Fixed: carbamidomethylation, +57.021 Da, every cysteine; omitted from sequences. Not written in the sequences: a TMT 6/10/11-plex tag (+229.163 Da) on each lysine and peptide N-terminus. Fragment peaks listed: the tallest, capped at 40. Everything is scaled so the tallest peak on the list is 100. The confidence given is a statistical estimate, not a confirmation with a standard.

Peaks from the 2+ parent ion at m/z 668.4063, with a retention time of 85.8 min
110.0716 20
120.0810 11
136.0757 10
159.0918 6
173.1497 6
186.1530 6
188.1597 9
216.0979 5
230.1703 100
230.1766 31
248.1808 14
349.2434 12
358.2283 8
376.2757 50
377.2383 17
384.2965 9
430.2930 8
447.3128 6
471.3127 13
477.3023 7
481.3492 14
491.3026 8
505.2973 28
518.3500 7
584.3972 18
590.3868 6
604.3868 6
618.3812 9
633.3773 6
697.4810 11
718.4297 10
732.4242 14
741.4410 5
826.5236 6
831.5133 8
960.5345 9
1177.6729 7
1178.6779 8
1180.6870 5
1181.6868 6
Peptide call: FQLNLDK
Estimated confidence: secure, 99%
Alternative assignments: nothing close
Elemental formula: C56[13C]8H104N12[15N]2O16
Precursor error: +1.2 ppm
Share of listed intensity explained: 54%
Bonds covered: 6 of 6
Species: Homo sapiens
Stretches of unproven order: none
Peak identities: 376.28 y1 +K, 491.30 y2 +D, 604.39 y3 +L, 718.43 y4 +N, 831.51 y5 +L, 377.24 b1 +F, 505.30 b2 +Q, 618.38 b3 +L, 732.42 b4 +N, 960.53 b6 +LD, 349.24 a1, 477.30 a2, 590.39 a3, 120.08 imm. F, 230.17 whole tag

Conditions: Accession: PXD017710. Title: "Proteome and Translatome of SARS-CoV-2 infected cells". Derived from Homo sapiens. Sample conditions: run type: fraction series; material: cells; fraction: 6. The proteins underwent trypsin digestion. Which instrument and fragmentation? Q Exactive HF and HCD.